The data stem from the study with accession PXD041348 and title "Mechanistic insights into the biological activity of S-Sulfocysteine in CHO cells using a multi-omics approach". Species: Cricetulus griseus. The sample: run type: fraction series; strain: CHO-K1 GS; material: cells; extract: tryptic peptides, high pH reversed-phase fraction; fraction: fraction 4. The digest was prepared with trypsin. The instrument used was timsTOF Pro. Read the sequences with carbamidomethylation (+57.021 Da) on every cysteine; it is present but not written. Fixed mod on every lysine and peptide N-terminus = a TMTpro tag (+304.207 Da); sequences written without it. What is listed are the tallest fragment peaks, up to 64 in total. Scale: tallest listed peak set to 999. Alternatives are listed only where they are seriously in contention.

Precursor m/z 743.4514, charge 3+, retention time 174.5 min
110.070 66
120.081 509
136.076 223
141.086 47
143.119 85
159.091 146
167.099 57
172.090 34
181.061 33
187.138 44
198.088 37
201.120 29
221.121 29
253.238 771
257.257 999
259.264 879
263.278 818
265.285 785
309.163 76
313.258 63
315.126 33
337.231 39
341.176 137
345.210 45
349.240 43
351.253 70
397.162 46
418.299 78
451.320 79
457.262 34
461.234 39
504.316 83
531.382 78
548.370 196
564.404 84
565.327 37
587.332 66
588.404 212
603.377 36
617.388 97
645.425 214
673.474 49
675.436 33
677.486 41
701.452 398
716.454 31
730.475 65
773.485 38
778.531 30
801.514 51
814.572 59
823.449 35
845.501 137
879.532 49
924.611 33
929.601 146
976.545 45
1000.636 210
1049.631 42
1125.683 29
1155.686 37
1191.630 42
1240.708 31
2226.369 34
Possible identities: {"ILGIIDAIQDAVGPPK": 0.90}
Molecular formula: C90[13C]14H176N20[15N]4O28
Calculated monoisotopic mass: 2227.3437 Da
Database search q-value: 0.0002
Measured neutral mass: 2227.332 Da
Order not shown by the fragments: I8-A11, V12-G13
Assignments: 418.299 (b_1), 451.320 (y_1), 531.382 (b_2), 548.370 (y_2), 588.404 (b_3), 645.425 (y_3), 801.514 (y_5), 814.572 (b_5), 929.601 (b_6), 1000.636 (b_7)
Another precursor seems to contribute: QALIDMNTLFTLLK, 3+, precursor 743.78. Ions: 564.404 (y_2), 677.486 (y_3), 730.475 (b_4), 778.531 (y_4), 845.501 (b_5), 976.545 (b_6), 1191.630 (b_8)